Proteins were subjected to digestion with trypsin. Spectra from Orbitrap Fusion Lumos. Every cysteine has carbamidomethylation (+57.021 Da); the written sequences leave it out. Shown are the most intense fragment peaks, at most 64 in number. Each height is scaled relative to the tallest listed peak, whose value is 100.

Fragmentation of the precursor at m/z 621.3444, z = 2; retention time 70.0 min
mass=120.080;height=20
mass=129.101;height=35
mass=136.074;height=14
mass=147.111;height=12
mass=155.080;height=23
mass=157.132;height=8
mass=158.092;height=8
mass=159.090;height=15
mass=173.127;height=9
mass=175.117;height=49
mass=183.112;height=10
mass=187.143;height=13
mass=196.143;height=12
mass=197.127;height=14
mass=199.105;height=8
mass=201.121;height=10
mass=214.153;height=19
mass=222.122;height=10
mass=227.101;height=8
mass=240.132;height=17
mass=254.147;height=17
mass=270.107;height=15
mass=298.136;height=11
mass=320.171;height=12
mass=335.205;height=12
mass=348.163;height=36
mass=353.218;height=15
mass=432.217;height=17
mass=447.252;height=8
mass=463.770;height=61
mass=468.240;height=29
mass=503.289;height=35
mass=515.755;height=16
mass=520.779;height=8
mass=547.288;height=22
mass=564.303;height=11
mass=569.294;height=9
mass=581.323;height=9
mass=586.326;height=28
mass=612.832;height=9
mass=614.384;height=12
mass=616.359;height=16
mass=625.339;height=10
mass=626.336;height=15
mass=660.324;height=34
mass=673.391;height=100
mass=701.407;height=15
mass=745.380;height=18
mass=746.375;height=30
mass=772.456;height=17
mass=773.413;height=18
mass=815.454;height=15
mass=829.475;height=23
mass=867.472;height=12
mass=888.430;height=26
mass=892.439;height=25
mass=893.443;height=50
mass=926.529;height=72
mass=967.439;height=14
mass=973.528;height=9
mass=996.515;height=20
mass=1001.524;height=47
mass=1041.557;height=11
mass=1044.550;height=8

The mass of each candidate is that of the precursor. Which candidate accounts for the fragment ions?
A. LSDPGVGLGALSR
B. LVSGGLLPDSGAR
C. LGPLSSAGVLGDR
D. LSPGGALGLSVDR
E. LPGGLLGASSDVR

A.

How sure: 0.99
Assigned peaks:
- y7, 673.39
- y10, 926.53
- y10^2+, 463.77
- y1, 175.12
- y5, 503.29
- y9, 829.48
- int PGV, 254.15
- y8, 772.46
- int DPG, 270.11
- b3-H2O, 298.14
- y11, 1041.56
- b2, 201.12
- b2-H2O, 183.11
- prec-NH3^2+, 612.83
- a2, 173.13
- b6, 569.29
- y1-NH3, 158.09